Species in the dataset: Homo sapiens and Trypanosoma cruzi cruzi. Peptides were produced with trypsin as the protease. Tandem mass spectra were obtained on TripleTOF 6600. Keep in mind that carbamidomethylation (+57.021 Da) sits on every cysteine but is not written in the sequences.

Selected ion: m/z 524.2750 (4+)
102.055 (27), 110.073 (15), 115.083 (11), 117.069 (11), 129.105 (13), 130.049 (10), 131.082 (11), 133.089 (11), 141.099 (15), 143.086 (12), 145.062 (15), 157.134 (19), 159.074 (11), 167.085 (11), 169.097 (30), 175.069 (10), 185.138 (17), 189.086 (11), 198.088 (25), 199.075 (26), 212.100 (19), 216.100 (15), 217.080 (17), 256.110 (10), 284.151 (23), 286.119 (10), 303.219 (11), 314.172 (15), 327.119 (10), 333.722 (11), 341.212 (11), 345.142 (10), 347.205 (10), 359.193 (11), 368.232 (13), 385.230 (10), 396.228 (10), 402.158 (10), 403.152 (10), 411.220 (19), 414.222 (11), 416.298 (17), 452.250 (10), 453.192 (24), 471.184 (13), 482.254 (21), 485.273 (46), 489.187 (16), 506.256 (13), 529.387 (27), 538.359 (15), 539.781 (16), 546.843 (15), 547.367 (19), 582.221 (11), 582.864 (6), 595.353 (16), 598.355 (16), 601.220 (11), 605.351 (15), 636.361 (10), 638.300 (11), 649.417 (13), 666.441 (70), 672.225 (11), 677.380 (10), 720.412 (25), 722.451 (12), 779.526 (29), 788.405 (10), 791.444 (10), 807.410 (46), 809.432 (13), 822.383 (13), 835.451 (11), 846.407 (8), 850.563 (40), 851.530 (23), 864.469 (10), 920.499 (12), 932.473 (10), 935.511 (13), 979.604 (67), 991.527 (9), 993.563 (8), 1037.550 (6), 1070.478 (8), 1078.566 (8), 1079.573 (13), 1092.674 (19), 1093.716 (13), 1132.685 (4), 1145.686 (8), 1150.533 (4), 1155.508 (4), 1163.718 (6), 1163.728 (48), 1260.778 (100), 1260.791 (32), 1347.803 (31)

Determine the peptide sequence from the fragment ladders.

The precursor has m/z 524.2750 and charge 4+, which gives a neutral mass of 2093.071 Da.

For the y series, read from the C-terminus and start from water plus a proton (19.018):
y2 303.219: +284.201 = a gap that could be K + R
y3 416.298: +113.079 = L/I
y4 529.387: +113.089 = L/I
y5 666.441: +137.054 = H
y6 779.526: +113.085 = L/I
y7 850.563: +71.037 = A
y8 979.604: +129.041 = E
y9 1092.674: +113.070 = L/I
y10 1163.728: +71.054 = A
y11 1260.778: +97.050 = P
y12 1347.803: +87.025 = S
Gap from the last y ion to MH+: 746.28 = a gap that this step does not resolve

With a proton (1.007) as the starting point, the b ladder from the N-terminus reads:
b2 145.062: +144.055 = a gap that could be G + S
b3 216.100: +71.038 = A
b5 402.158: +186.058 = a gap that could be A + D, or E + G
b6 489.187: +87.029 = S

Given the precursor mass, the b ion at 489.187 and the y ion at 1347.803 break bonds that are 258.10 apart: a mass that would fit E + E

Together the steps give (144.055 Da)A(186.058 Da)S(258.10 Da)SPALEALHLL(284.201 Da), with each open stretch written as its mass. L = Leu or Ile.

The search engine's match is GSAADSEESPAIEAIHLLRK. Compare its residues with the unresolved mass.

144.055 = GS (calculated 144.053)
186.058 = AD (calculated 186.064)
258.10 = EE (calculated 258.085)
284.201 = RK (calculated 284.196)
The peptide's calculated mass is 2093.075 Da.

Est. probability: 0.99
Fragment ions: 303.219 is y2; 416.298 is y3; 529.387 is y4; 666.441 is y5; 333.722 is y5^2; 779.526 is y6; 850.563 is y7; 979.604 is y8; 1092.674 is y9; 546.843 is y9^2; 1163.728 is y10; 1260.778 is y11; 1347.803 is y12; 145.062 is b2; 216.100 is b3; 402.158 is b5; 489.187 is b6; 649.417 is y5-NH3; 198.088 is b3-H2O; 471.184 is b6-H2O; 314.172 is int AIE; 345.142 is int SAAD; 102.055 is imm E; 110.073 is imm H